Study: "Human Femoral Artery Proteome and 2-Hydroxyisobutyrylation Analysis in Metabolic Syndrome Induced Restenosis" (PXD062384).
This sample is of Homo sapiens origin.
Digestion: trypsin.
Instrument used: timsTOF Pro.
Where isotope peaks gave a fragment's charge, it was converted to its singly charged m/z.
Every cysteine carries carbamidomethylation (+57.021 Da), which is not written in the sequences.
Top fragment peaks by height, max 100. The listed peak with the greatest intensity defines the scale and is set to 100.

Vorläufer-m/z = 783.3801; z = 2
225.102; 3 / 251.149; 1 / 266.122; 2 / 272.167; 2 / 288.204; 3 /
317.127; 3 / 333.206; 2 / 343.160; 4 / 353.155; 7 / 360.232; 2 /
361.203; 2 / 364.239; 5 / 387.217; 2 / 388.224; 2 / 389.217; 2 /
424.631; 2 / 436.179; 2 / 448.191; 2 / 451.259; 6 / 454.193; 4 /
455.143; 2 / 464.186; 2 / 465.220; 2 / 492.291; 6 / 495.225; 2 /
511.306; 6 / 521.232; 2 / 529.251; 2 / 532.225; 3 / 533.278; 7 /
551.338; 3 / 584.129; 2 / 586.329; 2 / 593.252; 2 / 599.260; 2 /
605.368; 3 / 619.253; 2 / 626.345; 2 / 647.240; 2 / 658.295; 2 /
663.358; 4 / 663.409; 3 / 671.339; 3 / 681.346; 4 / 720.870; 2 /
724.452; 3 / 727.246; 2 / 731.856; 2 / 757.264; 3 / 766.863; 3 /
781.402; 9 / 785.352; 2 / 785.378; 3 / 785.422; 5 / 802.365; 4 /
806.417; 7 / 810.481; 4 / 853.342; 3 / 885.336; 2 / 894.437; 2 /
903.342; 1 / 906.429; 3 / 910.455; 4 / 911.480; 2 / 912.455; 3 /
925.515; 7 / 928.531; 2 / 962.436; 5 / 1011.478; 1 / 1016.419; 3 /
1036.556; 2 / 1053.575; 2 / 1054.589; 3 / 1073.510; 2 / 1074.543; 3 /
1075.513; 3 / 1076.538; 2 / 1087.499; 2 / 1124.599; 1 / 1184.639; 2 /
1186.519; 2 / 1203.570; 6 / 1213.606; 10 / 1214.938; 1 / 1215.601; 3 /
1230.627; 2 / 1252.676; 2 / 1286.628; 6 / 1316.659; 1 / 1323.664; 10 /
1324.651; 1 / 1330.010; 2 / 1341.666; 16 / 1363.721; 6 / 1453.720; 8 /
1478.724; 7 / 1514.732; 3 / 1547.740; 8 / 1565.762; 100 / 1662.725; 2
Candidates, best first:
  SHQCQDFIVYLR, near certain, 99%
Modified residues: only the fixed ones | Molecular formula: C69H104N20O20S | Calculated mass: 1564.7456 Da | Mass error: -0.0 ppm | Matched intensity: 44% | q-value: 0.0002 | Protein's organism: Homo sapiens | Observed mass: 1564.746 Da
Explained peaks: y2 = 288.204; y3 = 451.259; y5 = 663.409; y6 = 810.481; y7 = 925.515; y8 = 1053.575; y9 = 1213.606; y10 = 1341.666; y10++ = 671.339; y11 = 1478.724; b2 = 225.102; b3 = 353.155; b7 = 903.342; b8 = 1016.419; y8-NH3 = 1036.556; y10-H2O = 1323.664; y10-NH3 = 1324.651; b7-H2O = 885.336; precursor = 1565.762; int FIV = 360.232